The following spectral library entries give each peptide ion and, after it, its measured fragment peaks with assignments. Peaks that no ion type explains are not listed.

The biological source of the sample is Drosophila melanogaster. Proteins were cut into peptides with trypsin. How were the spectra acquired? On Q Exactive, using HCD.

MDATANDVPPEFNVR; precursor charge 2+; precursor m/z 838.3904
104.053 : 57 [imm(M)]
120.081 : 28 [imm(F)]
145.097 : 25 [internal-AT-CO]
155.081 : 23 [internal-AT-H2O]
173.092 : 48 [internal-AT]
175.119 : 84 [y1]
230.077 : 21 [internal-ND]
247.075 : 124 [b2]
270.108 : 60 [internal-DAT-H2O]
288.118 : 31 [internal-DAT]
301.115 : 46 [internal-AND]
318.112 : 104 [b3]
359.156 : 26 [internal-DATA]
401.148 : 77 [b4-H2O]
402.159 : 47 [internal-TAND]
419.159 : 46 [b4]
429.727 : 47 [y7^2]
472.181 : 29 [b5-H2O]
535.298 : 94 [y4]
684.336 : 27 [internal-PPEFNV]
702.242 : 24 [b7-NH3]
719.265 : 37 [b7]
761.394 : 92 [y6]
841.423 : 89 [y7-NH3]
858.446 : 999 [y7]
957.515 : 184 [y8]
1072.541 : 81 [y9]
1186.579 : 107 [y10]
1257.622 : 63 [y11]
Posterior probability: 99%

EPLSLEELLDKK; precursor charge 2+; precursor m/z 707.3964
102.055 : 155 [a1]
129.102 : 999 [y1-H2O]
130.086 : 227 [y1-NH3]
147.113 : 471 [y1]
173.128 : 714 [internal-LS-CO]
183.113 : 314 [internal-LS-H2O]
183.149 : 241 [internal-PL-CO]
199.108 : 265 [a2]
201.123 : 425 [internal-LS]
209.092 : 525 [b2-H2O]
211.144 : 111 [internal-PL]
215.139 : 133 [internal-LE-CO]
227.102 : 155 [b2]
243.133 : 162 [internal-LE]
244.129 : 231 [internal-DK]
257.197 : 122 [y2-H2O]
259.091 : 102 [internal-EE]
275.208 : 762 [y2]
322.176 : 102 [b3-H2O]
330.166 : 97 [internal-SLE]
354.165 : 102 [internal-LEE-H2O]
372.176 : 272 [internal-LEE]
390.235 : 421 [y3]
409.208 : 516 [b4-H2O]
459.210 : 150 [internal-SLEE]
494.292 : 115 [y8^2]
503.320 : 276 [y4]
522.292 : 118 [b5-H2O]
537.804 : 147 [y9^2]
616.404 : 254 [y5]
642.874 : 141 [y11^2]
651.337 : 160 [b6-H2O]
698.391 : 408 [precursor-H2O^2]
745.447 : 348 [y6]
780.373 : 97 [b7-H2O]
856.479 : 175 [y7-H2O]
874.488 : 840 [y7]
987.572 : 455 [y8]
1056.601 : 95 [y9-H2O]
1074.604 : 579 [y9]
1187.689 : 273 [y10]
Posterior probability: 99%

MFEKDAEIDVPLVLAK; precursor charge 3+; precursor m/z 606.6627
102.055 : 286 [imm(E)]
104.053 : 340 [imm(M)]
120.081 : 999 [imm(F)]
129.102 : 682 [y1-H2O]
130.086 : 190 [y1-NH3]
147.113 : 379 [y1]
201.123 : 416 [y2-NH3]
218.150 : 187 [y2]
251.122 : 361 [a2]
279.116 : 115 [b2]
310.212 : 337 [internal-VPL]
314.205 : 133 [y3-NH3]
320.723 : 288 [y6^2]
331.233 : 197 [y3]
423.296 : 172 [internal-PLVL]
430.303 : 176 [y4]
640.439 : 785 [y6]
851.351 : 191 [b7]
854.533 : 116 [y8]
1079.467 : 160 [b9]
Posterior probability: 99%